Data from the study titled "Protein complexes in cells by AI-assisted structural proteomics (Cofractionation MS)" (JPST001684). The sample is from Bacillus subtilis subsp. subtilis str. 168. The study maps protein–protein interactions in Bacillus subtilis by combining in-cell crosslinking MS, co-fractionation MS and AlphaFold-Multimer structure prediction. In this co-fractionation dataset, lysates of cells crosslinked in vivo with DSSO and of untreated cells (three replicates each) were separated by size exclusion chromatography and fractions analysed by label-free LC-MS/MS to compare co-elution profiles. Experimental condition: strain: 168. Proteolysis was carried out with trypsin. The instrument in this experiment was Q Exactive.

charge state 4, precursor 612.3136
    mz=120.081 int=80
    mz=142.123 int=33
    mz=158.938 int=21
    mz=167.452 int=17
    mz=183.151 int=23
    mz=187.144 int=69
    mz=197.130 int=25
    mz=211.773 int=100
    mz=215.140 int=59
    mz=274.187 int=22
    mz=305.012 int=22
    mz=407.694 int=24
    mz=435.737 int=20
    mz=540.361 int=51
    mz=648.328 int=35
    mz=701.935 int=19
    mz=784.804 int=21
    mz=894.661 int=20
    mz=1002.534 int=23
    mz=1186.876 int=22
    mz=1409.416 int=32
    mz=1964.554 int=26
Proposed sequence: VPSVSETNHGDQNQHDSIKIIK [60%]
Measured neutral mass: 2445.225 Da
Matched peaks:
    mz=120.081 int=80 <n/a>
    mz=142.123 int=33 <n/a>
    mz=158.938 int=21 <n/a>
    mz=167.452 int=17 <n/a>
    mz=183.151 int=23 <n/a>
    mz=187.144 int=69 <y3(2+)>
    mz=197.130 int=25 <b2>
    mz=211.773 int=100 <n/a>
    mz=215.140 int=59 <n/a>
    mz=274.187 int=22 <n/a>
    mz=305.012 int=22 <n/a>
    mz=407.694 int=24 <n/a>
    mz=435.737 int=20 <n/a>
    mz=540.361 int=51 <n/a>
    mz=648.328 int=35 <n/a>
    mz=701.935 int=19 <n/a>
    mz=784.804 int=21 <n/a>
    mz=894.661 int=20 <n/a>
    mz=1002.534 int=23 <n/a>
    mz=1186.876 int=22 <n/a>
    mz=1409.416 int=32 <n/a>
    mz=1964.554 int=26 <n/a>